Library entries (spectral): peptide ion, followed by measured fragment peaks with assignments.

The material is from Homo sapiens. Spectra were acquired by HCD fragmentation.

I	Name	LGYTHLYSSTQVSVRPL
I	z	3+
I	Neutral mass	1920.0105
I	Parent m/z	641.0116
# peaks
110.072 ... 7 imm H
120.081 ... 2
125.071 ... 2
129.102 ... 4
130.086 ... 2
136.076 ... 24 imm Y
143.118 ... 2 a2
153.066 ... 3
157.108 ... 2
159.113 ... 3 int VS-CO
170.092 ... 2
171.076 ... 3
173.128 ... 2
175.119 ... 2
178.135 ... 2
182.129 ... 2
183.113 ... 2
185.129 ... 3
187.107 ... 2 int VS
212.103 ... 3 int TQ-H2O
229.155 ... 18 y2
230.114 ... 4 int TQ
239.115 ... 2 int TH
239.150 ... 4
240.098 ... 2
251.151 ... 4 int HL
256.177 ... 2 int VR
264.127 ... 2
281.123 ... 2
284.010 ... 4
294.952 ... 2
315.041 ... 9
326.181 ... 3
334.177 ... 2 b3
343.208 ... 20 int SVR
352.201 ... 3 int THL
385.257 ... 14 y3
392.023 ... 2
442.277 ... 7 int VSVR
458.277 ... 3
471.989 ... 2
478.976 ... 2
484.323 ... 17 y4
496.989 ... 2
515.256 ... 4
571.357 ... 100 y5
572.281 ... 8 b5
653.422 ... 2
670.324 ... 2
670.426 ... 55 y6
685.367 ... 14 b6
735.341 ... 2
736.347 ... 3
772.407 ... 2
781.462 ... 11 y7-NH3
798.485 ... 14 y7
848.429 ... 10 b7
849.420 ... 3
917.452 ... 3 b8-H2O
918.439 ... 4
935.465 ... 7 b8
982.460 ... 3
1004.496 ... 3 b9-H2O
1666.347 ... 3
//
How sure: very strong, 99%

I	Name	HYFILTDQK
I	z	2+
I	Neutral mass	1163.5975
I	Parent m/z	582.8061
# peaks
110.072 ... 64 imm H
120.081 ... 11 imm F
129.102 ... 26 y1-H2O
130.087 ... 9 y1-NH3
131.118 ... 7
136.076 ... 10 imm Y
138.066 ... 6
147.113 ... 13 y1
171.149 ... 7
175.119 ... 12
223.108 ... 12
225.124 ... 6
228.113 ... 9
233.165 ... 10 int FI-CO
239.150 ... 9
240.134 ... 9
242.150 ... 14
251.102 ... 9
253.093 ... 5
256.005 ... 4
257.161 ... 26 y2-H2O
258.145 ... 53 y2-NH3
261.159 ... 5 int FI
272.172 ... 25
273.135 ... 59 a2
274.014 ... 7
275.171 ... 36 y2
284.009 ... 16
288.203 ... 5
297.030 ... 6
301.129 ... 100 b2
311.140 ... 5 int YF
315.040 ... 44
390.198 ... 10 y3
430.188 ... 31 b3-H2O
448.198 ... 15 b3
471.988 ... 10
491.247 ... 16 y4
496.995 ... 14
533.289 ... 5 a4
555.307 ... 7
561.282 ... 21 b4
573.799 ... 4 parent-H2O²⁺
574.300 ... 5 parent-H2O²⁺+i
590.320 ... 4
592.270 ... 5
604.333 ... 20 y5
605.329 ... 5
646.315 ... 5
657.366 ... 4
674.367 ... 12 b5
699.375 ... 4
705.357 ... 5
717.415 ... 15 y6
728.405 ... 4
757.403 ... 5 b6-H2O
776.395 ... 6
785.393 ... 5
852.449 ... 5
864.483 ... 74 y7
872.429 ... 9 b7-H2O
890.439 ... 26 b7
923.482 ... 24
1027.546 ... 32 y8
//
How sure: very strong, 99%

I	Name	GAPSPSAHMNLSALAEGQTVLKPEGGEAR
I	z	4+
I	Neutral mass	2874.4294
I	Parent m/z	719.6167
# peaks
129.066 ... 10 b2
129.103 ... 14
157.098 ... 42 int PS-CO
185.093 ... 61 int PS
185.129 ... 8 int AL
246.157 ... 38 y2
313.153 ... 7 b4
358.173 ... 6 y7²⁺
411.684 ... 13
422.219 ... 14 y8²⁺
454.226 ... 11
468.226 ... 19
478.763 ... 6 y9²⁺
489.243 ... 20 y5
502.735 ... 8
503.235 ... 8
511.742 ... 12
528.298 ... 7 y10²⁺
538.255 ... 19
547.261 ... 23
577.275 ... 13 int PSPSAH
578.822 ... 14 y11²⁺
601.333 ... 11
603.802 ... 15
638.269 ... 7 int PSAHMN
639.323 ... 7
642.848 ... 6 y12²⁺
671.362 ... 59 y13²⁺
683.350 ... 12
683.597 ... 9
687.602 ... 46 y27⁴⁺
687.853 ... 77 y27⁴⁺+i
688.103 ... 48 y27⁴⁺+2i
703.843 ... 10
715.339 ... 100 y7
726.876 ... 8 y14-H2O²⁺
735.882 ... 61 y14²⁺
751.357 ... 11
770.397 ... 7
771.402 ... 99 y15²⁺
822.358 ... 9
827.944 ... 44 y16²⁺
838.397 ... 10
843.433 ... 24 y8
849.435 ... 12
855.105 ... 81 y25³⁺
863.463 ... 30 y17²⁺
884.117 ... 21 y26³⁺
887.443 ... 18
906.978 ... 37 y18²⁺
909.430 ... 8
910.456 ... 6
916.469 ... 29 y27³⁺
935.443 ... 11
956.519 ... 23 y9
963.537 ... 7
964.020 ... 8
1020.543 ... 11 y20²⁺
1022.485 ... 8
1055.587 ... 7 y10
1086.074 ... 7
1086.559 ... 7
1093.516 ... 13
1156.631 ... 6 y11
//
How sure: very strong, 99%